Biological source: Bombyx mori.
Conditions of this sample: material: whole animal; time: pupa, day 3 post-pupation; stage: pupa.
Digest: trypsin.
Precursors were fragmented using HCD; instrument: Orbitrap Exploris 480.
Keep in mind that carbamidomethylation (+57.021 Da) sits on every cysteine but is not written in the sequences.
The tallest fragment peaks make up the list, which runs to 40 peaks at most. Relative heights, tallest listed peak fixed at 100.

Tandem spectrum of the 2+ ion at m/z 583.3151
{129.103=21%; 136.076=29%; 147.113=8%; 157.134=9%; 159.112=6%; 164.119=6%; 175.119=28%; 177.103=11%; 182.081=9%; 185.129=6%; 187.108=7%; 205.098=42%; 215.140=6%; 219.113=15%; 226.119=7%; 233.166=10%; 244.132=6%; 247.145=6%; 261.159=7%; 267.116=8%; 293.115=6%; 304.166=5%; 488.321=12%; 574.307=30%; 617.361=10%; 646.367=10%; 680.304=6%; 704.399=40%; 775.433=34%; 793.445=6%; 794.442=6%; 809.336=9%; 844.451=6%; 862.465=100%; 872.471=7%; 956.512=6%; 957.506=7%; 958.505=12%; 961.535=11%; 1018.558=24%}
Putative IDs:
- FGVSASEVTLR - firm
Modified residues: none
Molecular formula: C51H84N14O17
Precursor mass error: +1.5 ppm
Share of listed intensity explained: 65%
Bond coverage: 8 of 10
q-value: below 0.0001
Species: Bombyx mori
Stretches of unproven order: V8-L10
Marked peaks: 175.119 = y(1), 488.321 = y(4), 617.361 = y(5), 704.399 = y(6), 775.433 = y(7), 862.465 = y(8), 961.535 = y(9), 1018.558 = y(10), 205.098 = b(2), 304.166 = b(3), 844.451 = y(8)-H2O, 177.103 = a(2), 574.307 = precursor-H2O²⁺, 159.112 = int(VS-CO), 187.108 = int(VS), 215.140 = int(TL), 226.119 = int(GVS-H2O), 244.132 = int(GVS)